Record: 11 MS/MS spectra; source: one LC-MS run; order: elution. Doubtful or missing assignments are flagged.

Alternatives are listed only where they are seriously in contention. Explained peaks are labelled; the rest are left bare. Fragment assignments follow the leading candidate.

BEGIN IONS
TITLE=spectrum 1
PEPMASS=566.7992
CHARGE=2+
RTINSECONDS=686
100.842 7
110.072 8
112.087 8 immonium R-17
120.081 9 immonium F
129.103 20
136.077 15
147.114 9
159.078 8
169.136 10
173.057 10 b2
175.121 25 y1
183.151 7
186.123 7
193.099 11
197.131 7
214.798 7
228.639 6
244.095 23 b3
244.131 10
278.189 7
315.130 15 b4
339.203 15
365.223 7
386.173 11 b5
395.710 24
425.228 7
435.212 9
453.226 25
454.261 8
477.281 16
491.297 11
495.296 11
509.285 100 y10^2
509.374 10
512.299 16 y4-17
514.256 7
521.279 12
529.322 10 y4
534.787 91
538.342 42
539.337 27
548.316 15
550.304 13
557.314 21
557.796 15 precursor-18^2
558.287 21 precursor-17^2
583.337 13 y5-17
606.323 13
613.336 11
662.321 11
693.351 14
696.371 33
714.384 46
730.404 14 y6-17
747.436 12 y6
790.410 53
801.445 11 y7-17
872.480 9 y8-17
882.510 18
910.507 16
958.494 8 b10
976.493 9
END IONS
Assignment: DGAAAFAPTRR
Estimated probability: 95%
Mods: none

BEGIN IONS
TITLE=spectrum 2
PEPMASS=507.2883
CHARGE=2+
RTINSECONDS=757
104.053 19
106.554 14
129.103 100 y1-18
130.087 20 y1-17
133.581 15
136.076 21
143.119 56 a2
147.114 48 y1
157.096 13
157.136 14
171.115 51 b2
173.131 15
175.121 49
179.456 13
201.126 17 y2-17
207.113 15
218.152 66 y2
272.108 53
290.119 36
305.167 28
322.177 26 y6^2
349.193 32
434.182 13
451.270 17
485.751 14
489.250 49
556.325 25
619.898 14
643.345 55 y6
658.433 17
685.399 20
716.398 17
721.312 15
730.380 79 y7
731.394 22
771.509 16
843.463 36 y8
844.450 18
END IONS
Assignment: VAISPVNDAK
Estimated probability: 90%
Mods: none

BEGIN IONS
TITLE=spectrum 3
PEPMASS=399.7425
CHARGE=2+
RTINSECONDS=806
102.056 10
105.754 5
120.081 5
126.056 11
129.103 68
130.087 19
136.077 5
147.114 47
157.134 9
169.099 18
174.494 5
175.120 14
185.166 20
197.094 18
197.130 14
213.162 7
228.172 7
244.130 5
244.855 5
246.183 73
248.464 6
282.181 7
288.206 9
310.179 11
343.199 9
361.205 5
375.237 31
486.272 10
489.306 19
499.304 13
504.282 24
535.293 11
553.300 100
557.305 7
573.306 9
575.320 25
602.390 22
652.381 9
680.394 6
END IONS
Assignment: no confident match

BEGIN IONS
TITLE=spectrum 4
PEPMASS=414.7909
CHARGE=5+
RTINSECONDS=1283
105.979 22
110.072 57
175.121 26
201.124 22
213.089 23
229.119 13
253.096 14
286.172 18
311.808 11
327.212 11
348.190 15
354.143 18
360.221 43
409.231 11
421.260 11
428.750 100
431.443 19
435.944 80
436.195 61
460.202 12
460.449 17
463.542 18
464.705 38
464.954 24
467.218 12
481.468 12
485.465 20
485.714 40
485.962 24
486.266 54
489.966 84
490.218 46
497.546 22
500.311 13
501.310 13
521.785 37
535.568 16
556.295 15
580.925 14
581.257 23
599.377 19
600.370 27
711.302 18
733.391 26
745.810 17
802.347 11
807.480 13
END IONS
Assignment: unassigned

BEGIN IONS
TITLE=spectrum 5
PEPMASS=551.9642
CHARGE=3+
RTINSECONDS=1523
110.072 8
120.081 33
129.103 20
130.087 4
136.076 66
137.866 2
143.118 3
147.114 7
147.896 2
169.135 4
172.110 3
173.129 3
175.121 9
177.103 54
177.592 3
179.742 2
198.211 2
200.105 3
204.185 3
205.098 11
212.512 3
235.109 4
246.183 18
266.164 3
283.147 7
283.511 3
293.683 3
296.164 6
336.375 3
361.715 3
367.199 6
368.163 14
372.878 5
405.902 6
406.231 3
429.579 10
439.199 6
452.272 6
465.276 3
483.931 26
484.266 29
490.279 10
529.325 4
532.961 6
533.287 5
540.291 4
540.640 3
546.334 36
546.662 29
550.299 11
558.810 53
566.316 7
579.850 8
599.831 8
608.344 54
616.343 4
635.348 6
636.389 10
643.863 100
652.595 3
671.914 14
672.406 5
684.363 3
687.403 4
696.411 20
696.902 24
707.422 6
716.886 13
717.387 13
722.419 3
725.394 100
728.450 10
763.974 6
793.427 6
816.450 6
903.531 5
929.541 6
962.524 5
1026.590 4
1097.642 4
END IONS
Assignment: unassigned

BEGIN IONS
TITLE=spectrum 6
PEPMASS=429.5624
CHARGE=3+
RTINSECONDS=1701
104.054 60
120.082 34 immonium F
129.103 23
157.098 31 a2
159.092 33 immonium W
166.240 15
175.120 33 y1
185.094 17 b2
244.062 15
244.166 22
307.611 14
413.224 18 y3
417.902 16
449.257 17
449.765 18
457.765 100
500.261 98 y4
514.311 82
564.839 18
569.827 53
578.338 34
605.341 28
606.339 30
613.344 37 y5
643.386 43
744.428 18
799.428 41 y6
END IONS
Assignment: SPFGVWISTHR
Estimated probability: 98%
Mods: none

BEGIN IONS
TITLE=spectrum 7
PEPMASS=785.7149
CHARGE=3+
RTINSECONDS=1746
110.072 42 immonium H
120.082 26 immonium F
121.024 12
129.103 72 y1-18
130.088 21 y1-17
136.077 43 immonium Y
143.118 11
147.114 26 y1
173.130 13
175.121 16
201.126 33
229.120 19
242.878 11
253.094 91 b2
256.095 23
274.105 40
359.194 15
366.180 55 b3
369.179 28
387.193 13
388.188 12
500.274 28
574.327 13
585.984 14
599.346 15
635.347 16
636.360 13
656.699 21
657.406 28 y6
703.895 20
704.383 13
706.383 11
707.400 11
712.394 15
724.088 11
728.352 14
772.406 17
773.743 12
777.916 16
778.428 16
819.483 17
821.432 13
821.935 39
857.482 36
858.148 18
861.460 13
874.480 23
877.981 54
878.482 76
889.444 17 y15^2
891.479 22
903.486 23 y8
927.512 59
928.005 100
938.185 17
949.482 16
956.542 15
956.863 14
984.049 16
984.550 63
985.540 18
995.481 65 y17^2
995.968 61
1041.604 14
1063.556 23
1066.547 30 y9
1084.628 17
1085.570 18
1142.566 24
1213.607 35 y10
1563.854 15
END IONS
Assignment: DHIPDSQSYVFYMDIRSPGK
Estimated probability: 90%
Mods: none

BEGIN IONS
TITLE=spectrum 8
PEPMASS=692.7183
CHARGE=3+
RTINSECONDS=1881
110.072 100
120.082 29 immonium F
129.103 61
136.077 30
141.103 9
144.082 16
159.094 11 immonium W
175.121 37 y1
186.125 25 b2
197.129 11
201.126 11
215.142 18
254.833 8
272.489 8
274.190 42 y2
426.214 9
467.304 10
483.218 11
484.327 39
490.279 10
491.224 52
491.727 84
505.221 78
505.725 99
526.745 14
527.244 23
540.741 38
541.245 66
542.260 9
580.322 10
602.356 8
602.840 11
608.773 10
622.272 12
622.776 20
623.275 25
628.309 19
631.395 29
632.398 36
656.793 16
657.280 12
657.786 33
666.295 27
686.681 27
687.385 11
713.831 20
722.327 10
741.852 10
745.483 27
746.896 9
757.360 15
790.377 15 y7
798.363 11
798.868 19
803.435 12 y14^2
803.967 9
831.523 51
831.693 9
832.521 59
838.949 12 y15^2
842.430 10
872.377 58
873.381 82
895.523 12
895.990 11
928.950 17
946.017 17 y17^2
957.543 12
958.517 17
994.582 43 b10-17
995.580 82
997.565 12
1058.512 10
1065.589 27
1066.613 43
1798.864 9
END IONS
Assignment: GKTLALWGLAFKANTDDVR
Estimated probability: 80%
Likely also present: AGIRDDEDHAYSLFPVLR, 3+, precursor 692.02. Ions: 484.327 y4, 628.309 b6, 631.395 y5, 757.360 b7

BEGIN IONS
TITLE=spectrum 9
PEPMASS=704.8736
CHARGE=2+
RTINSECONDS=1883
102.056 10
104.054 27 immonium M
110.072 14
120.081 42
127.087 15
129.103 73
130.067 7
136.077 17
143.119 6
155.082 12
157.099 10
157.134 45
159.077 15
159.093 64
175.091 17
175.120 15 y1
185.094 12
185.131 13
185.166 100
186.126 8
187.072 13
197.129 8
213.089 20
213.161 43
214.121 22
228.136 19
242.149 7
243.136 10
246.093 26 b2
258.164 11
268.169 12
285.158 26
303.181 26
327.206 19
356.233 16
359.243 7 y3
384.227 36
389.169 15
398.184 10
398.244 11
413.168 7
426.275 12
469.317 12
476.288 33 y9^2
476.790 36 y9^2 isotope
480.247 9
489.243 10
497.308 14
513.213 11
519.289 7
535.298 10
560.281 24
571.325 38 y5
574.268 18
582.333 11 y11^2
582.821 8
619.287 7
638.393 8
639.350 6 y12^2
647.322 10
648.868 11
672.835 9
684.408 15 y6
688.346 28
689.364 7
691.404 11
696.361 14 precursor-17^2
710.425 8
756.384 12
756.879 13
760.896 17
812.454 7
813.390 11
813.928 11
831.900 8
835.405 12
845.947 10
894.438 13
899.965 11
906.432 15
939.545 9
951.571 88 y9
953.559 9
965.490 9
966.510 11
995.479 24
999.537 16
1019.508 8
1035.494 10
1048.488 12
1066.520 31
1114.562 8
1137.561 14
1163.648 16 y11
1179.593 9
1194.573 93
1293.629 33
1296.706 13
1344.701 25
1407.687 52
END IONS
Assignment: MNPDPGLLPDLAR
Estimated probability: 90%
Mods: none

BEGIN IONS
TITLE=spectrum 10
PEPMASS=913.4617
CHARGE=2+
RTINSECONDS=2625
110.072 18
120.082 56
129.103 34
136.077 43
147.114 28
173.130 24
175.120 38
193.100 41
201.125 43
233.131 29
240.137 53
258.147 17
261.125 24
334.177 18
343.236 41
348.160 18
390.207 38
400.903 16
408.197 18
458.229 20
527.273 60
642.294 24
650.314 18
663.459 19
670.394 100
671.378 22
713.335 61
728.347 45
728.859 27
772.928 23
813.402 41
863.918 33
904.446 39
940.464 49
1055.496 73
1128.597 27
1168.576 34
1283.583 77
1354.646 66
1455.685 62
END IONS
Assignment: no confident match

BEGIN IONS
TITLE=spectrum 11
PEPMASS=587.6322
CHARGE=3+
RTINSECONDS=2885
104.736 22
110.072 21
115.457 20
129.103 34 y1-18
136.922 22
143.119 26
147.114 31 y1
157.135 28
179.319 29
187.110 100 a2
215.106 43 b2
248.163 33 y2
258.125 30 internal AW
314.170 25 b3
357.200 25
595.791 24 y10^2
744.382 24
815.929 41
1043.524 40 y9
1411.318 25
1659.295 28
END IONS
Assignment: DVVAWFSNFFGKDTK
Estimated probability: 90%
Mods: none

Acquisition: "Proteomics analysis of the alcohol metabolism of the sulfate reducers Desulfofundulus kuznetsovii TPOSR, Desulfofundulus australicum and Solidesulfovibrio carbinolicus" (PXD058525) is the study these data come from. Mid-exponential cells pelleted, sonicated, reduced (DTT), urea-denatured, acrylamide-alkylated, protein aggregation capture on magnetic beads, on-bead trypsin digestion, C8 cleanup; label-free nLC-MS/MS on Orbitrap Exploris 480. Sample conditions: material: cells; genotype: wild type; treatment: electron donor: ethanol; dose: 20 mM; medium: sulfate basal medium with cobalt and vitamin B12; time: mid-exponential phase. Proteins were cut into peptides with trypsin. These are HCD spectra acquired on Orbitrap Exploris 480.